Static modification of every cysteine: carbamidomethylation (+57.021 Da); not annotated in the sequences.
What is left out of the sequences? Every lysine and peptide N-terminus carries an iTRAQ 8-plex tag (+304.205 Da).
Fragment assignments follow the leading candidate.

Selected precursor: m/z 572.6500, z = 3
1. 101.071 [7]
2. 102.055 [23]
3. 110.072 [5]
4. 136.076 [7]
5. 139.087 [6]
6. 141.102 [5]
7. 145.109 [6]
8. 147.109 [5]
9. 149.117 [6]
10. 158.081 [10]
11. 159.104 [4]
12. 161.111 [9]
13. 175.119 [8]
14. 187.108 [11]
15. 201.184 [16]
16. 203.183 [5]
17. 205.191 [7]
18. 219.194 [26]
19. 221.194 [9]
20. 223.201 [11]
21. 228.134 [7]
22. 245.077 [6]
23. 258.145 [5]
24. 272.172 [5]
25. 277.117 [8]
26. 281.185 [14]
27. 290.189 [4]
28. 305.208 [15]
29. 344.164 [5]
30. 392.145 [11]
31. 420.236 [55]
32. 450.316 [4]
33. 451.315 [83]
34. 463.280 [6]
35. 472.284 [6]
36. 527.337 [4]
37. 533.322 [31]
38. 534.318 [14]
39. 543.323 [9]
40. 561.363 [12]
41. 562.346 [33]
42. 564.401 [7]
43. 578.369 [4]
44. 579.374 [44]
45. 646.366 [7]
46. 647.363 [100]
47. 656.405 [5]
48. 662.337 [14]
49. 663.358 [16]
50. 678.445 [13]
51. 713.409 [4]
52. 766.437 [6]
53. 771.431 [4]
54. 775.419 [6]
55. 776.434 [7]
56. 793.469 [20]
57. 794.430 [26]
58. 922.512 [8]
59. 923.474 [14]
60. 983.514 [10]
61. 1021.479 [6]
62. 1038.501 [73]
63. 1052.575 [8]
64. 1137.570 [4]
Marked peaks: y1 +K 451.315 | y2 +Q 579.374 | y2^2+ 290.189 | y3 +V 678.445 | y4 +D 793.469 | y5 +E 922.512 | b1 +D 420.236 | b2 +I 533.322 | b3 +N 647.363 | b4 +F 794.430 | b5 +E 923.474 | b6 +D 1038.501 | b7 +V 1137.570 | y2-H2O 561.363 | y2-NH3 562.346 | b6-NH3 1021.479 | a4 766.437 | int(IN) 228.134 | int(ED) 245.077 | int(FE) 277.117 | int(FED) 392.145 | immonium Q 101.071 | immonium E 102.055
Best candidate: DINFEDVQK - secure, 99%
Intensity explained: 64% | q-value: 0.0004 | Organism: Phaeodactylum tricornutum | Measured neutral mass: 1714.928 Da | Order taken from the database: none

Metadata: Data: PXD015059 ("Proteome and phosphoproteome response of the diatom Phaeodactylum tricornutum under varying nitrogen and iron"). This one is from Phaeodactylum tricornutum. Recorded for this sample: material: cells. Digest: trypsin. Instrument of acquisition: LTQ Orbitrap Velos.